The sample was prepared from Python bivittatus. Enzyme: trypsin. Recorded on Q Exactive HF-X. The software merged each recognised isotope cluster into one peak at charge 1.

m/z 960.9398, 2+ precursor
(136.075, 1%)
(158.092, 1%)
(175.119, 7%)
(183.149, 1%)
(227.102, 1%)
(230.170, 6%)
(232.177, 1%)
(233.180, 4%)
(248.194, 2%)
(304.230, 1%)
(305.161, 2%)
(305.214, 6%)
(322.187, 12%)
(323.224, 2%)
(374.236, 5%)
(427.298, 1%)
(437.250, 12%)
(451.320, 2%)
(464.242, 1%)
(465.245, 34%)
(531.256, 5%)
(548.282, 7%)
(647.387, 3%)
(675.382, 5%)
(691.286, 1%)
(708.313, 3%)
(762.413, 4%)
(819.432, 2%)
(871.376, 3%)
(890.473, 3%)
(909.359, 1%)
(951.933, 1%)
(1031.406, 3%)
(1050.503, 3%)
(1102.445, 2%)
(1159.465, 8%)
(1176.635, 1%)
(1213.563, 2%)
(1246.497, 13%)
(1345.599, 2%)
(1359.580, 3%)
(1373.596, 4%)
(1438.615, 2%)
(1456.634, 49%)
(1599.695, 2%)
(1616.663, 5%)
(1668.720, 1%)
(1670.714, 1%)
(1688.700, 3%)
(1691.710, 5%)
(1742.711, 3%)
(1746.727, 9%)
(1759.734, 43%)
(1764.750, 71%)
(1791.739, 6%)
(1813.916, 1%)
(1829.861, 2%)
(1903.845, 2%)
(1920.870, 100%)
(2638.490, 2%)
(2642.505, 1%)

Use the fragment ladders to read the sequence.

The precursor, m/z 960.9398 with charge state 2+, has neutral mass 1919.865 Da.

y-ion ladder, read starting at the C-terminus, from H2O plus a proton (19.018):
y1 175.119: +156.101 = R
y2 322.187: +147.068 = F
y4 548.282: +226.095 = possibly E + P (order not shown)
y5 708.313: +160.031 = C(+57.02)
y6 871.376: +163.063 = Y
y7 1031.406: +160.030 = C(+57.02)
y8 1102.445: +71.039 = A
y9 1159.465: +57.020 = G
y10 1246.497: +87.032 = S
y11 1359.580: +113.083 = L/I
y12 1456.634: +97.054 = P
The gap from the last y ion to the whole peptide (MH+) is 464.24, which corresponds to C(+57.02) with the terminal +304.21

Stepping through the b ions from the N-terminus, beginning from a proton (1.007):
b1 465.245: +464.238 = C(+57.02) with the terminal +304.21
b3 675.382: +210.137 = possibly L/I + P (order not shown)
b4 762.413: +87.031 = S
b5 819.432: +57.019 = G
b6 890.473: +71.041 = A
b7 1050.503: +160.030 = C(+57.02)
b8 1213.563: +163.060 = Y
b9 1373.596: +160.033 = C(+57.02)
b11 1599.695: +226.099 = possibly E + P (order not shown)
Interval from the last b ion to the full peptide (MH+ less H2O): 303.17 = possibly F + R (order not shown)

Partial sequence: [+304.2071]-C[+57.0215]PLSGAC[+57.0215]YC[+57.0215][226.099 Da]FR. Mass does not tell L from I, so L stands for either.

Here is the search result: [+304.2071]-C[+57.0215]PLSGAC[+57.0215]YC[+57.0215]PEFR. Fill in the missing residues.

Gap 226.099 -> PE (226.095)
Whole peptide: calculated 1919.865 Da, measured 1919.865.

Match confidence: secure, 99%
Fragment assignments:
136.08,imm Y
158.09,y1-NH3
175.12,y1
227.10,int(PE)
305.16,y2-NH3
305.21,tag ion
322.19,y2
437.25,a1
465.25,b1
531.26,y4-NH3
548.28,y4
647.39,a3
675.38,b3
691.29,y5-NH3
708.31,y5
762.41,b4
819.43,b5
871.38,y6
890.47,b6
951.93,precursor-H2O++
1031.41,y7
1050.50,b7
1102.45,y8
1159.47,y9
1213.56,b8
1246.50,y10
1345.60,a9
1359.58,y11
1373.60,b9
1438.62,y12-H2O
1456.63,y12
1599.70,b11
1920.87,precursor